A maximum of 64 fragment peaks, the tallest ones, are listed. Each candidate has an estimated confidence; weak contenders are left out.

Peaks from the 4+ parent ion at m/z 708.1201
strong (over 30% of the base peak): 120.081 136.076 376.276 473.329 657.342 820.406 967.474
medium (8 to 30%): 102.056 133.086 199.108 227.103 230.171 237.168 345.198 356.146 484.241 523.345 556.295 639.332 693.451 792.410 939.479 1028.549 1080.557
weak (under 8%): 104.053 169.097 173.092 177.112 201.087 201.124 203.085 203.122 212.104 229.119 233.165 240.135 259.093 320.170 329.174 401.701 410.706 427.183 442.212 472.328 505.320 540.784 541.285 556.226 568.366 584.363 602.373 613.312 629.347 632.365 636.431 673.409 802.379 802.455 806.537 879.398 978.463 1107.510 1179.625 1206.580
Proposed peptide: (tmt)-DPNTYFIVGTAMVYPEEAEPK(tmt)
Conf.: 99%
Modified residues: a TMT 6/10/11-plex tag on the N-terminus and a TMT 6/10/11-plex tag on K21; Calculated monoisotopic mass: 2828.4348 Da; Error: +5.8 ppm; Bonds covered: 13 of 20; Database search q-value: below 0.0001; From protein: DNA damage-binding protein 1 (Ddb1, Q3U1J4); Position in protein: 824-844
Peak assignments: 376.276 -> y1; 473.329 -> y2; 237.168 -> y2^2; 602.373 -> y3; 673.409 -> y4; 802.455 -> y5; 1028.549 -> y7; 345.198 -> b1; 556.295 -> b3; 657.342 -> b4; 820.406 -> b5; 967.474 -> b6; 1080.557 -> b7; 1179.625 -> b8; 584.363 -> y3-H2O; 639.332 -> b4-H2O; 629.347 -> a4; 792.410 -> a5; 939.479 -> a6; 173.092 -> internal TA; 199.108 -> internal PE-CO; 201.087 -> internal EA; 203.085 -> internal AM; 212.104 -> internal PN; 227.103 -> internal PE; 259.093 -> internal EE; 356.146 -> internal PEE; 427.183 -> internal PEEA; 556.226 -> internal PEEAE; 102.056 -> imm(E); 104.053 -> imm(M); 120.081 -> imm(F); 136.076 -> imm(Y); 230.171 -> whole tag

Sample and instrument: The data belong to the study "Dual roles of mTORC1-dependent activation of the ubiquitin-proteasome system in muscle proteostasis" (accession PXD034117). Species: Mus musculus. Digestion was done with trypsin. The instrument used was Q Exactive HF.